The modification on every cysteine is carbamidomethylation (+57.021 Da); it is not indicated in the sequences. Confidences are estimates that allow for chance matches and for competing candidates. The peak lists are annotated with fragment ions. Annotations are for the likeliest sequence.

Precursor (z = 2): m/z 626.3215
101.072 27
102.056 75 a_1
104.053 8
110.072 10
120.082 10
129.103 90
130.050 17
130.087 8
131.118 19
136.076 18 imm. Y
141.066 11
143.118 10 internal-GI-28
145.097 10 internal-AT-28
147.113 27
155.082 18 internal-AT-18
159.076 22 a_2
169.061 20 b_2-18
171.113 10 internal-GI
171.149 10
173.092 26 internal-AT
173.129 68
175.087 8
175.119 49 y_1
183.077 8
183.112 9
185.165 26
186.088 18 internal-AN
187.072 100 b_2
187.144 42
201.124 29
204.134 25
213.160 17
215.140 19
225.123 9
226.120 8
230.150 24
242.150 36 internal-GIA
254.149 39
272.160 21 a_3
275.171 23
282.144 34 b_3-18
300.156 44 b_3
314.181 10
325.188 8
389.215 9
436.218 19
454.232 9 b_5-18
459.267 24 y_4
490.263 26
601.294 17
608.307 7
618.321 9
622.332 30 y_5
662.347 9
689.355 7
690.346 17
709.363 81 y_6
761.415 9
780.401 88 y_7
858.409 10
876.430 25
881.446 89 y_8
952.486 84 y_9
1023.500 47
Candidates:
1. EGIATASYANVR (confidence 99%)
PTMs: none
Bonds covered: 8 of 11
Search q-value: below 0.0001
Protein: Extracellular solute-binding protein, family 5 (Pden_0239, A1AYK9)
Location: 132-143

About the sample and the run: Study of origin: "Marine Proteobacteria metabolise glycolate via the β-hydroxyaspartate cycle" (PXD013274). Origin (species): Paracoccus denitrificans PD1222. Conditions of this sample: strain: PD1222; material: cells; time: mid-exponential phase; extract: SDS lysate, tryptic peptides (SP3). The enzyme used for digestion was trypsin. Tandem mass spectra were obtained on Q Exactive.